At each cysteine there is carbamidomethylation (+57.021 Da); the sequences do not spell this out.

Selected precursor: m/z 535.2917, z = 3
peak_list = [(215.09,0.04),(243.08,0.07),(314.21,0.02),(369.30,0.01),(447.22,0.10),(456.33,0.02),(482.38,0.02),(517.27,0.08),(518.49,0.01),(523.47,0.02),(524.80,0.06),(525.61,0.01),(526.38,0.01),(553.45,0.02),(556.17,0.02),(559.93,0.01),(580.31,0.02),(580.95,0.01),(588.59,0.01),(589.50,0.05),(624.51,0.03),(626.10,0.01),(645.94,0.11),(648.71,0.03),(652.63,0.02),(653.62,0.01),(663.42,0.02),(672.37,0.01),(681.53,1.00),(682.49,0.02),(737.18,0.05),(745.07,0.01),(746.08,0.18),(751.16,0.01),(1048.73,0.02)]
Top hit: LEALEPFESAEIKK (prob. 99%)
PTMs: none
Monoisotopic mass: 1602.8505 Da
Precursor error: +1.7 ppm
Explained intensity: 78%
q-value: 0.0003
Species: Staphylococcus aureus
Order not shown by the fragments: P6-A10, E11-K14
Matched peaks:
681.53 y12(2+)
746.08 y13(2+)
645.94 y11(2+)
517.27 y4
243.08 b2
524.80 y9(2+)
589.50 y10(2+)
215.09 a2
1048.73 y9
580.31 y10-H2O(2+)
314.21 b3
456.33 b8-H2O(2+)

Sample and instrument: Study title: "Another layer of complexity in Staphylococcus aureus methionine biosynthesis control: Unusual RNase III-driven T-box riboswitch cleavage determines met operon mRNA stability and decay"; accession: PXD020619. The sample is from Staphylococcus aureus subsp. aureus str. Newman. Digestion was done with trypsin. Peptides were fragmented with CID. Expect fragment mass errors of up to 0.5 m/z.